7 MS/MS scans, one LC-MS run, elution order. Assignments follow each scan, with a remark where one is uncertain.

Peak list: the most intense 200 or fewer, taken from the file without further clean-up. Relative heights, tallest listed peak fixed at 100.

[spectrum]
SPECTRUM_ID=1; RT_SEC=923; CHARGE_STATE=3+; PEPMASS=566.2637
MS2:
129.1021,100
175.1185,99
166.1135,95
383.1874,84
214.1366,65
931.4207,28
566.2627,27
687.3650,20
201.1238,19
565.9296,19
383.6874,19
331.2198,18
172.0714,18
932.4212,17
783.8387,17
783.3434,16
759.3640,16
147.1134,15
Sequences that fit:
1. ISTGREDGDSTMDRR isolated at M+1, 0.90
Modified residues: none
Explained intensity: 69%
Backbone bonds with an ion: 5 of 14
Annotation:
166.1135 y2(2+)
175.1185 y1
201.1238 b2
331.2198 y2
383.1874 y6(2+)
383.6874 y6(2+) 13C
565.9296 prec(3+)
566.2627 prec(3+) 13C
759.3640 b7
783.3434 y14-NH3(2+)
783.8387 y14-NH3(2+) 13C
931.4207 b9
932.4212 b9 13C

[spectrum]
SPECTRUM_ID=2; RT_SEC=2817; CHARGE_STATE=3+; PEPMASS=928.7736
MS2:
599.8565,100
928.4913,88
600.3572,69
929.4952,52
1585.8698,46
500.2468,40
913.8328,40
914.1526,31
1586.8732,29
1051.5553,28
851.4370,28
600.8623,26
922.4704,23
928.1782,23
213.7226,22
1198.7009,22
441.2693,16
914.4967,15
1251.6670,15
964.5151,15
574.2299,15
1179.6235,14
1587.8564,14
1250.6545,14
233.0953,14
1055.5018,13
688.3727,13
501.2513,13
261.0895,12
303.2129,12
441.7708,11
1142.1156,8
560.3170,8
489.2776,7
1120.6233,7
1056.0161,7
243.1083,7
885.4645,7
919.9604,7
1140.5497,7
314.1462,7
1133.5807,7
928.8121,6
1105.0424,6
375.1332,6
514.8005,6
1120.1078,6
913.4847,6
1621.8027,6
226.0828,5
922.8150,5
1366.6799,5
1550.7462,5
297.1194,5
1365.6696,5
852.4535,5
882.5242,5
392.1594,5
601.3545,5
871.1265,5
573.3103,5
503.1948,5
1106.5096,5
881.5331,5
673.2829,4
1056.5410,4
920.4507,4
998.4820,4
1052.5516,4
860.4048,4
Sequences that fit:
1. MENQAVDMNKANADAQSLYQAGEKR isolated at M+2, 0.99
Modified residues: none
Explained intensity: 24%
Backbone bonds with an ion: 17 of 24
Annotation:
233.0953 a2
261.0895 b2
303.2129 y2
314.1462 internal NQA
375.1332 b3
489.2776 y4
503.1948 b4
560.3170 y5
574.2299 b5
688.3727 y6
851.4370 y7
964.5151 y8
1051.5553 y9
1052.5516 y9 13C
1055.5018 y19(2+)
1105.0424 y20(2+)
1140.5497 y21(2+)
1179.6235 y10
1250.6545 y11
1251.6670 y11 13C
1365.6696 y12
1366.6799 y12 13C
1550.7462 y14
1621.8027 y15

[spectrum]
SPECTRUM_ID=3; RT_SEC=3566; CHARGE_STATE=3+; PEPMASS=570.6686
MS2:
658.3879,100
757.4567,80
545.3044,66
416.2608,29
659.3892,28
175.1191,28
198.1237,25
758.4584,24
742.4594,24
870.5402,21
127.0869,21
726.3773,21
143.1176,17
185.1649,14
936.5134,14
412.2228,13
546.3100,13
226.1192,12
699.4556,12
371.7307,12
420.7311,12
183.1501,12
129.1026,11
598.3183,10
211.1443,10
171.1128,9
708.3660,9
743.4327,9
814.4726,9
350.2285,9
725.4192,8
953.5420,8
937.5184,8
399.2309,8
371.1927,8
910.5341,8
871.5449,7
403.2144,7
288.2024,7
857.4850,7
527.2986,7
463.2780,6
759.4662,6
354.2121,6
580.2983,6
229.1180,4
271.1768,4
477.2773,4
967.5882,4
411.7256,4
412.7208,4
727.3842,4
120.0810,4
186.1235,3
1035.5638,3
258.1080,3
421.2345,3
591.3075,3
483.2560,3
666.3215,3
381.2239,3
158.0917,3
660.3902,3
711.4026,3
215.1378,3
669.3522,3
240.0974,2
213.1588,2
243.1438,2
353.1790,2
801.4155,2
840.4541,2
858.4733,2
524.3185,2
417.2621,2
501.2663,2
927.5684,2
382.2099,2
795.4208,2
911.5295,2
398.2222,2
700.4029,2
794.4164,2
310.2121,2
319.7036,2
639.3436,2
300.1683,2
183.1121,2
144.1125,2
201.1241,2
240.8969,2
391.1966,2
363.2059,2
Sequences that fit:
1. KAGK(carb)IDSPLVLEQLR, 0.55
2. K(carb)AGKIDSPLVLEQLR, 0.15
3. (carb)-KAGKIDSPLVLEQLR, 0.15
Annotation for the leading candidate:
120.0810 b3-H2O(2+)
158.0917 y1-NH3
175.1191 y1
183.1121 b2-NH3
183.1501 internal PL-CO
185.1649 internal LV-CO
201.1241 internal ID-CO
211.1443 internal PL
213.1588 internal LV
229.1180 internal ID
240.0974 internal EQ-H2O
258.1080 internal EQ
271.1768 b5(2+)
288.2024 y2
300.1683 internal AGK(carb)
310.2121 internal PLV
353.1790 internal LEQ-H2O
371.1927 internal LEQ
399.2309 y3-NH3
411.7256 b8-H2O(2+)
412.2228 b8-NH3(2+)
412.7208 b8-NH3(2+) 13C
416.2608 y3
417.2621 y3 13C
420.7311 b8(2+)
421.2345 b8(2+) 13C
477.2773 b9(2+)
524.3185 b5-NH3
527.2986 y4-H2O
545.3044 y4
546.3100 y4 13C
639.3436 b6-NH3
658.3879 y5
659.3892 y5 13C
660.3902 y5 13C2
726.3773 b7-NH3
727.3842 b7-NH3 13C
757.4567 y6
758.4584 y6 13C
759.4662 y6 13C2
840.4541 b8
870.5402 y7
871.5449 y7 13C
936.5134 b9-NH3
937.5184 b9-NH3 13C
953.5420 b9
967.5882 y8

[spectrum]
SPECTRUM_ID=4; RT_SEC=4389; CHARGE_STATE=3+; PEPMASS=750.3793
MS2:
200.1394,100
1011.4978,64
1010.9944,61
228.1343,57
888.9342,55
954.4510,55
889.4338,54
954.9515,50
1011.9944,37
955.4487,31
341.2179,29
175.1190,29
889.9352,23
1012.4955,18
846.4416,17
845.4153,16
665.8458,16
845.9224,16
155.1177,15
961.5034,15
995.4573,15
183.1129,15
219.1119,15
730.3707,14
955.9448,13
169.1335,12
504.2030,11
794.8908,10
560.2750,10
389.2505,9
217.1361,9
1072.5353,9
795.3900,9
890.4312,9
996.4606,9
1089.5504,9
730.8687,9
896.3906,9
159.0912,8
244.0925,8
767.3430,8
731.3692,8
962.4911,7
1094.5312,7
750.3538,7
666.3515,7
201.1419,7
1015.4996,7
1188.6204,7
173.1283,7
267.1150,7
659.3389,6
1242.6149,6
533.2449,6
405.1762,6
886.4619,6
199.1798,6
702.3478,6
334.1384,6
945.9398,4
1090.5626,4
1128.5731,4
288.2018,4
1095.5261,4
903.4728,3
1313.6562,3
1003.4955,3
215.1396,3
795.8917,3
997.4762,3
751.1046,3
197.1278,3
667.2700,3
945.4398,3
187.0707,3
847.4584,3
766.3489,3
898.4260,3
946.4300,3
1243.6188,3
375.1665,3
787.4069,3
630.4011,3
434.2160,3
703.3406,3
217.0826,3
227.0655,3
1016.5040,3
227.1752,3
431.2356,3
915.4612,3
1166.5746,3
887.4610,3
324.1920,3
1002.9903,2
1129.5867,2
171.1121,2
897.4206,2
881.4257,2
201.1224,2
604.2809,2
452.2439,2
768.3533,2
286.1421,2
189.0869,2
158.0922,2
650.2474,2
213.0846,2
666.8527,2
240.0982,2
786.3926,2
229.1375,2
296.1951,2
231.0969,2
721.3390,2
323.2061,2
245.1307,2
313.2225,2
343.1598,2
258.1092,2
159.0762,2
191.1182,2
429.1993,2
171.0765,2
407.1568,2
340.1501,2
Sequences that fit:
1. NILMSTEEANLEAIREMQR isolated at M+1, 0.99
Modified residues: none
Explained intensity: 69%
Backbone bonds with an ion: 10 of 18
Annotation:
158.0922 y1-NH3
171.0765 internal ST-H2O
175.1190 y1
189.0869 internal ST
199.1798 internal IL-CO
200.1394 a2
201.1419 a2 13C
217.1361 internal LM-CO
227.1752 internal IL
228.1343 b2
229.1375 b2 13C
231.0969 internal TE
245.1307 internal LM
313.2225 a3
323.2061 b3-H2O
324.1920 b3-NH3
341.2179 b3
434.2160 y3
452.2439 y7(2+)
665.8458 y11(2+)
666.3515 y11(2+) 13C
666.8527 y11(2+) 13C2
730.3707 y12(2+)
730.8687 y12(2+) 13C
731.3692 y12(2+) 13C2
794.8908 y13(2+)
795.3900 y13(2+) 13C
795.8917 y13(2+) 13C2
845.4153 y14(2+)
845.9224 y14(2+) 13C
886.4619 y7-NH3
887.4610 y7-NH3 13C
888.9342 y15(2+)
889.4338 y15(2+) 13C
889.9352 y15(2+) 13C2
890.4312 y15(2+) 13C3
945.4398 y16-H2O(2+)
945.9398 y16-H2O(2+) 13C
954.4510 y16(2+)
954.9515 y16(2+) 13C
955.4487 y16(2+) 13C2
955.9448 y16(2+) 13C3
1010.9944 y17(2+)
1011.4978 y17(2+) 13C
1011.9944 y17(2+) 13C2
1012.4955 y17(2+) 13C3
1015.4996 y8-NH3
1016.5040 y8-NH3 13C
1128.5731 y9-NH3
1242.6149 y10-NH3
1243.6188 y10-NH3 13C
1313.6562 y11-NH3

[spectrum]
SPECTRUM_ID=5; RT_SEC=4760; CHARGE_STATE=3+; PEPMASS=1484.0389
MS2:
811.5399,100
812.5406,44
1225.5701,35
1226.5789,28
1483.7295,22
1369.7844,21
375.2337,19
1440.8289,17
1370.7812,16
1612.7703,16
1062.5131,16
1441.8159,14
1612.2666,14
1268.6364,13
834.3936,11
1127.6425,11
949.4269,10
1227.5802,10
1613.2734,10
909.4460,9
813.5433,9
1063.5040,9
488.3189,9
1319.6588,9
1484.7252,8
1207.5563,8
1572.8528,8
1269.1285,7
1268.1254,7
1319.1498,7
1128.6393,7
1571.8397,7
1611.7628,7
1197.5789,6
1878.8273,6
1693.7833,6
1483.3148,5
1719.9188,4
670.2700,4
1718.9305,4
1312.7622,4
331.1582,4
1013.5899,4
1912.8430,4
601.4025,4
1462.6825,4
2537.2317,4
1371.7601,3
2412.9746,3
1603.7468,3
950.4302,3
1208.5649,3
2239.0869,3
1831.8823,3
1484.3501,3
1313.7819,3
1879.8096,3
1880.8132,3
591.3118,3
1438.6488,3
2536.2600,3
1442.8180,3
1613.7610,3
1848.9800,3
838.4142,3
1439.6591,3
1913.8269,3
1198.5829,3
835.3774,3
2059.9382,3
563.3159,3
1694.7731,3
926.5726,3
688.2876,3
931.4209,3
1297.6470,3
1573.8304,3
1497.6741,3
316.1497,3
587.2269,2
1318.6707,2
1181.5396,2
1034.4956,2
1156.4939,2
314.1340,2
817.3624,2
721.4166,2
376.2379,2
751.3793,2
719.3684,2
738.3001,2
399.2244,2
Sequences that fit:
1. KSDLFQDDLYPDTASDTPSLTC(cam)EEFMAGGKNSDPILISLR isolated at M+3, 0.99
Modified residues: carbamidomethylation on C22
Explained intensity: 73%
Backbone bonds with an ion: 21 of 39
Annotation:
314.1340 b3-NH3
316.1497 internal SDL
331.1582 b3
375.2337 y3
376.2379 y3 13C
399.2244 internal TPSL
488.3189 y4
563.3159 a5
587.2269 internal PDTASD
591.3118 b5
601.4025 y5
719.3684 b6
811.5399 y7
812.5406 y7 13C
813.5433 y7 13C2
817.3624 b7-NH3
834.3936 b7
926.5726 y8
931.4209 b8-H2O
949.4269 b8
950.4302 b8 13C
1013.5899 y9
1062.5131 b9
1127.6425 y10
1128.6393 y10 13C
1197.5789 a10
1198.5829 a10 13C
1207.5563 b10-H2O
1208.5649 b10-H2O 13C
1225.5701 b10
1226.5789 b10 13C
1227.5802 b10 13C2
1268.1254 y23(2+)
1268.6364 y23(2+) 13C
1269.1285 y23(2+) 13C2
1312.7622 y12
1318.6707 y24(2+)
1369.7844 y13
1370.7812 y13 13C
1438.6488 b25(2+)
1440.8289 y14
1571.8397 y15
1572.8528 y15 13C
1611.7628 y30(2+)
1612.2666 y30(2+) 13C
1612.7703 y30(2+) 13C2
1613.2734 y30(2+) 13C3
1718.9305 y16
1912.8430 b17

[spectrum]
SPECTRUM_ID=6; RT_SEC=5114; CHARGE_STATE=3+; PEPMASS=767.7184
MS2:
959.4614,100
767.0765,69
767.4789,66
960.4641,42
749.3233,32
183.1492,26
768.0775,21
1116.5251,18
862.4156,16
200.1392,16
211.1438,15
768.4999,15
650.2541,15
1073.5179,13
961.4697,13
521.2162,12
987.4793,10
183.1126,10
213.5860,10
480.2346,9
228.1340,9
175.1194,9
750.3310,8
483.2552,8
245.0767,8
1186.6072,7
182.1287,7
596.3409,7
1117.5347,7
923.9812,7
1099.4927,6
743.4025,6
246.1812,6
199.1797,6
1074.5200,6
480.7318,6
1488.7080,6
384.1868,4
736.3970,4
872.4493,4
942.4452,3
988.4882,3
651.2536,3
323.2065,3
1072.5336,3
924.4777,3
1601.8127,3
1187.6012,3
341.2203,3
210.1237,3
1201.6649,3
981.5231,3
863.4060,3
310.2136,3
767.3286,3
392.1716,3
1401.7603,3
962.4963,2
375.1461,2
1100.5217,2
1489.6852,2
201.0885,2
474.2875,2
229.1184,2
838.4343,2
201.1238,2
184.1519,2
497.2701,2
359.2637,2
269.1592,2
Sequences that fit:
1. IPK(carb)DVFEDELIPLVEEC(cam)GR, 0.80
2. (carb)-IPKDVFEDELIPLVEEC(cam)GR, 0.10
Annotation for the leading candidate:
175.1194 y1
183.1126 b3-NH3(2+)
183.1492 a2
184.1519 a2 13C
201.1238 internal VE-CO
211.1438 b2
229.1184 internal VE
245.0767 internal ED
269.1592 internal PK(carb)
310.2136 internal PLV
375.1461 y3-NH3
384.1868 internal PK(carb)D
392.1716 y3
480.2346 y8(2+)
480.7318 y8(2+) 13C
483.2552 internal PK(carb)DV
497.2701 b4
521.2162 y4
596.3409 b5
650.2541 y5
651.2536 y5 13C
743.4025 b6
749.3233 y6
750.3310 y6 13C
862.4156 y7
872.4493 b7
942.4452 y8-NH3
959.4614 y8
960.4641 y8 13C
961.4697 y8 13C2
987.4793 b8
988.4882 b8 13C
1072.5336 y9
1099.4927 b9-NH3
1116.5251 b9
1117.5347 b9 13C

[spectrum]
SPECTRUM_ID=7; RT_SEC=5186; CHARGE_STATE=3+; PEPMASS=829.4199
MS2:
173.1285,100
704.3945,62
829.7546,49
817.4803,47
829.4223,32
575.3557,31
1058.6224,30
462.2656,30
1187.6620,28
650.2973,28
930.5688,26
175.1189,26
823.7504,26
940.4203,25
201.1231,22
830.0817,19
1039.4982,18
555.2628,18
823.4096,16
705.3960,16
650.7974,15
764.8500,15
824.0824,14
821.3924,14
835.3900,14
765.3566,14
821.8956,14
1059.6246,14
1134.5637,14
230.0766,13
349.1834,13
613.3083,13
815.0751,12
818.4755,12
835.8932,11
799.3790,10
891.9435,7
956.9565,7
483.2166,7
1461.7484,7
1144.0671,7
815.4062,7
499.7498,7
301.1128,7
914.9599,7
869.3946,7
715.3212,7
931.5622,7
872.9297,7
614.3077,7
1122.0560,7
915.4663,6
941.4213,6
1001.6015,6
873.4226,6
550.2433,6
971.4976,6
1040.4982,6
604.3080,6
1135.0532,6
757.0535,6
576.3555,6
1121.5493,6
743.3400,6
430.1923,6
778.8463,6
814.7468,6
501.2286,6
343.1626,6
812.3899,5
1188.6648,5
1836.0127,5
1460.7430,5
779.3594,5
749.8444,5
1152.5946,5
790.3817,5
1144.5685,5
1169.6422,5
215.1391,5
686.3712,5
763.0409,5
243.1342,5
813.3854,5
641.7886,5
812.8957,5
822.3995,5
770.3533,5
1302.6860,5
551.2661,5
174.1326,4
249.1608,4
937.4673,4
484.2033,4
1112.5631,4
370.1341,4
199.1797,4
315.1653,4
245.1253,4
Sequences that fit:
1. SINDAIKFVGTDEGALIEILSSR with a calcium ion in place of two protons (+37.947 Da) (unlocalised), 0.90
Annotation:
173.1285 a2
174.1326 a2 13C
175.1189 y1
201.1231 b2
215.1391 internal IE-CO
230.0766 internal ND
243.1342 internal IE
245.1253 y2-NH3
301.1128 internal NDA
315.1653 b3
343.1626 internal IND
349.1834 y3
430.1923 b4
462.2656 y4
483.2166 b5-H2O
484.2033 b5-NH3
501.2286 b5
575.3557 y5
576.3555 y5 13C
641.7886 b12-NH3(2+)
650.2973 b12(2+)
650.7974 b12(2+) 13C
686.3712 y6-H2O
704.3945 y6
705.3960 y6 13C
743.3400 b14(2+)
749.8444 y14(2+)
778.8463 b15(2+)
790.3817 y15-H2O(2+)
799.3790 y15(2+)
817.4803 y7
823.4096 prec-H2O(3+)
823.7504 prec-H2O(3+) 13C
824.0824 prec-H2O(3+) 13C2
829.4223 prec(3+)
829.7546 prec(3+) 13C
830.0817 prec(3+) 13C2
835.3900 b16(2+)
835.8932 b16(2+) 13C
872.9297 y16(2+)
891.9435 b17(2+)
930.5688 y8
1001.6015 y9
1058.6224 y10
1059.6246 y10 13C
1134.5637 y21-H2O(2+)
1169.6422 y11-H2O
1187.6620 y11
1188.6648 y11 13C

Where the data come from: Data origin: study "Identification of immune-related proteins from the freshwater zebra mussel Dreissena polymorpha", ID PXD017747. The sample analysed here came from Dreissena polymorpha. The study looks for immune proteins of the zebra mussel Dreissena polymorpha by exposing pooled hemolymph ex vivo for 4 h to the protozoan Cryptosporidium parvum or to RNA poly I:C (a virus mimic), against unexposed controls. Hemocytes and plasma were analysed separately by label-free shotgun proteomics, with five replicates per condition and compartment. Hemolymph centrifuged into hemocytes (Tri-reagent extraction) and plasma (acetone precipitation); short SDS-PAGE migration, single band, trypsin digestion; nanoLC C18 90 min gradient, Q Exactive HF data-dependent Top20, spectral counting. Digest: trypsin. These spectra were measured on Q Exactive HF.